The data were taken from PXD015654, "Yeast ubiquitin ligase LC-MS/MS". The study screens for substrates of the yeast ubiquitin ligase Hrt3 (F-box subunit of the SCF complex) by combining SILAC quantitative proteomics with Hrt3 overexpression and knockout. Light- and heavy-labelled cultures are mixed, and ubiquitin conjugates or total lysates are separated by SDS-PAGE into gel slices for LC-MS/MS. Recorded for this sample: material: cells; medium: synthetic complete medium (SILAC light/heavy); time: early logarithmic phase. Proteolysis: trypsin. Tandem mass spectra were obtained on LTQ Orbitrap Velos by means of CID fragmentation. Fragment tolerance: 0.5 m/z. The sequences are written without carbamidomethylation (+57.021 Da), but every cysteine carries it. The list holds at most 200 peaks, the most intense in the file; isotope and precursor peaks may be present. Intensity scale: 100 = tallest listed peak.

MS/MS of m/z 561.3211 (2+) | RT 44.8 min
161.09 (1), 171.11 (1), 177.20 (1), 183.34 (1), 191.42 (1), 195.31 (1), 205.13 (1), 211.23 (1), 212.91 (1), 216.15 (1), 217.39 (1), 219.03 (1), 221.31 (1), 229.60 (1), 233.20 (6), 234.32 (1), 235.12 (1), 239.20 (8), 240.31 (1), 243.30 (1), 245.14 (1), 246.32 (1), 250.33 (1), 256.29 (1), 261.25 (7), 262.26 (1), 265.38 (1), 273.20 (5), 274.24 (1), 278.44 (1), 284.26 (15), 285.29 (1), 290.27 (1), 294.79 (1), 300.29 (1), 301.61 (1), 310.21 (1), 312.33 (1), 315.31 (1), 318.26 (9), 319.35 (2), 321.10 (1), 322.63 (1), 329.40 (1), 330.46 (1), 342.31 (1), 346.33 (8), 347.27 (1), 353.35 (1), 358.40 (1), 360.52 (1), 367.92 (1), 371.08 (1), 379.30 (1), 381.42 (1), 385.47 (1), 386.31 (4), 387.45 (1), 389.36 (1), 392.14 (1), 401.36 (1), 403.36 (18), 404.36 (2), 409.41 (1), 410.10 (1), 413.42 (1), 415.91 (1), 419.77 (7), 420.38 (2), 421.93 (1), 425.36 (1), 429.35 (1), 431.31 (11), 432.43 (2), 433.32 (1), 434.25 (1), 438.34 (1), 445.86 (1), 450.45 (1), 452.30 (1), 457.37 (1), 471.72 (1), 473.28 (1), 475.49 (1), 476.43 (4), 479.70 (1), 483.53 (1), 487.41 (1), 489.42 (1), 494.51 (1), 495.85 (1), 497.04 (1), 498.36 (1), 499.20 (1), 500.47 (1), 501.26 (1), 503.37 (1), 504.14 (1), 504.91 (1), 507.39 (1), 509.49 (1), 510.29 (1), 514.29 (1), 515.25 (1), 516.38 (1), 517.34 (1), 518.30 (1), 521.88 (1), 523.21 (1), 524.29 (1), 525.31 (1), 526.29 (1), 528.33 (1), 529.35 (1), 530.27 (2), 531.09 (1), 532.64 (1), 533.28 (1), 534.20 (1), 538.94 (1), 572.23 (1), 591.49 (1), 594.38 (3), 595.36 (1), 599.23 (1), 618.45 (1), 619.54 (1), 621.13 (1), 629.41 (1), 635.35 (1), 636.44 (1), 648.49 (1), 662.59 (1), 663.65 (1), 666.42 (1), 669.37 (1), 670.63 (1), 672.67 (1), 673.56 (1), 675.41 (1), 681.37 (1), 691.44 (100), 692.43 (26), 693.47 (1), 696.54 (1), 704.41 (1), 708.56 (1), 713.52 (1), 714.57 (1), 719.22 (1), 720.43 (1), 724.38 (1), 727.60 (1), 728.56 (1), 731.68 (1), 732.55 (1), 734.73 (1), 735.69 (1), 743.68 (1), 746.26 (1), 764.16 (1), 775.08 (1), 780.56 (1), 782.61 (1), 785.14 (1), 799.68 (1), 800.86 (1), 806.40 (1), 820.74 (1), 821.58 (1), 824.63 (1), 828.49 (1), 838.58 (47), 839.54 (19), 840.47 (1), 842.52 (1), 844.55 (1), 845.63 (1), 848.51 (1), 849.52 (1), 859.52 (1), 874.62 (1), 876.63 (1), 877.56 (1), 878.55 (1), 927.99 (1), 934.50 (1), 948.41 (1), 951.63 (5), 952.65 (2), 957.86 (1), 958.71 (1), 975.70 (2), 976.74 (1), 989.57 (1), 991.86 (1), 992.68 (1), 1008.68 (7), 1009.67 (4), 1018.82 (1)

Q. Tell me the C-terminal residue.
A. Residue: lysine (K).

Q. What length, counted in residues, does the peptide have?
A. Peptide length = 10 residues.

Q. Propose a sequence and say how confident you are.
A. IGIFPANYVK (0.99)

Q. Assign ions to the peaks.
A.
284.26	b3
346.33	y6++
403.36	a4
419.77	y7++
431.31	b4
432.43	b4 iso1
476.43	y8++
594.38	y5
595.36	y5 iso1
691.44	y6
692.43	y6 iso1
838.58	y7
839.54	y7 iso1
951.63	y8
952.65	y8 iso1
1008.68	y9
1009.67	y9 iso1